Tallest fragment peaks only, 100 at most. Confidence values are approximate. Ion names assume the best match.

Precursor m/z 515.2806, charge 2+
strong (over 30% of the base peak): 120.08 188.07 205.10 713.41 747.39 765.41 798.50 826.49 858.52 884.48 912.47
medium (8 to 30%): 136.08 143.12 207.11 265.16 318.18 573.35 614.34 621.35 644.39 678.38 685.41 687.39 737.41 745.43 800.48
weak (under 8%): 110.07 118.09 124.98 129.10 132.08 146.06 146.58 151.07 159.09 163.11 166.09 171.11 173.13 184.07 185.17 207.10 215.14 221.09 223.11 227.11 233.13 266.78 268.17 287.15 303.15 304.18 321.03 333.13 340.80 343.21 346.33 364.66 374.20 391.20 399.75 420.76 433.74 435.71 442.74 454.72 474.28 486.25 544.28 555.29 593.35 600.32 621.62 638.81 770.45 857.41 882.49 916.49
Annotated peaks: {"118.09": "y1 +V", "265.16": "y2 +F", "882.49": "y8", "304.18": "b2 +FR", "474.28": "b4 +IG", "621.35": "b5 +F", "678.38": "b6 +G", "765.41": "b7 +S", "912.47": "b8 +F", "391.20": "y4-H2O", "287.15": "b2-NH3", "747.39": "b7-H2O", "374.20": "b7-H2O^2", "593.35": "a5", "737.41": "a7", "884.48": "a8", "318.18": "IGF internal", "120.08": "immonium F"}
Proposed peptide: FRIGFGSFV [80%]; or FRLGFGSFV [15%]
Precursor neutral mass: 1028.547 Da
Looks chimeric with: AVLTAVLRW (2+, m/z 514.82): b2 171.11, y1 205.10, y4 573.35, y5 644.39, y6 745.43, y7 858.52

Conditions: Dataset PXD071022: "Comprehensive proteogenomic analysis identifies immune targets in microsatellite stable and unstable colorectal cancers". Species of origin: Homo sapiens. The sample: material: primary tumor tissue (colon); clinical group: colorectal adenocarcinoma; extract: HLA class I peptides (W6/32 immunoprecipitation). Protease: none. Instrument of acquisition: Orbitrap Ascend.